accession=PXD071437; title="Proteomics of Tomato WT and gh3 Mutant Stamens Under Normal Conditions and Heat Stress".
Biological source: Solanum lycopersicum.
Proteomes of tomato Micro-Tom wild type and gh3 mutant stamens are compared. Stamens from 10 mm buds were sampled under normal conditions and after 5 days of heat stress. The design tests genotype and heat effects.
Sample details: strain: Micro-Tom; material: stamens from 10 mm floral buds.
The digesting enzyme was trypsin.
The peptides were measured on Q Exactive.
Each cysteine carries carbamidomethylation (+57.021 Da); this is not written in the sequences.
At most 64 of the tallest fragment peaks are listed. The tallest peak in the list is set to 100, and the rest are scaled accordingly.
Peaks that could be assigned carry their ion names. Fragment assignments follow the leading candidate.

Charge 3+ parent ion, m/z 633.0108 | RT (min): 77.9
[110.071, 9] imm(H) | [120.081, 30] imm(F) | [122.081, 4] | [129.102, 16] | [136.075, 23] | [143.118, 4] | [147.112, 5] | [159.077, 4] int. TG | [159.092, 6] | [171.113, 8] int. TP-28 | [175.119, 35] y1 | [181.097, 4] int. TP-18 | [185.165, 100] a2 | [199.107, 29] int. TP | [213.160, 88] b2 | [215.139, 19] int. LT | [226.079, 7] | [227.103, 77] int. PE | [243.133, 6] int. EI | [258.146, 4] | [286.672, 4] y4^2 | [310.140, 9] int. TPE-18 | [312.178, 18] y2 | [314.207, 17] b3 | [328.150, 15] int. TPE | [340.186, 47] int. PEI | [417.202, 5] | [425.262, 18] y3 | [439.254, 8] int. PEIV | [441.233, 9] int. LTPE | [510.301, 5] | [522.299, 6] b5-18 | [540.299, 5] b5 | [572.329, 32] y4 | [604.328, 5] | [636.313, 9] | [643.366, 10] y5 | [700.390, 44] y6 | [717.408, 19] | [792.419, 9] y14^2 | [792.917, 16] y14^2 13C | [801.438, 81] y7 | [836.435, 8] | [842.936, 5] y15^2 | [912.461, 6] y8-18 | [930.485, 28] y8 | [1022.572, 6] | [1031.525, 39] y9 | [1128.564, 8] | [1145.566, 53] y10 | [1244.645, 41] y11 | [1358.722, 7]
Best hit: VLTPEIVNTETGAFLHR (0.99)
Precursor mass error: +0.0 ppm
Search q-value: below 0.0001
Species: Solanum lycopersicum
Neutral mass: 1896.011 Da
Residues whose order the peaks leave open: V1-L2, P4-E5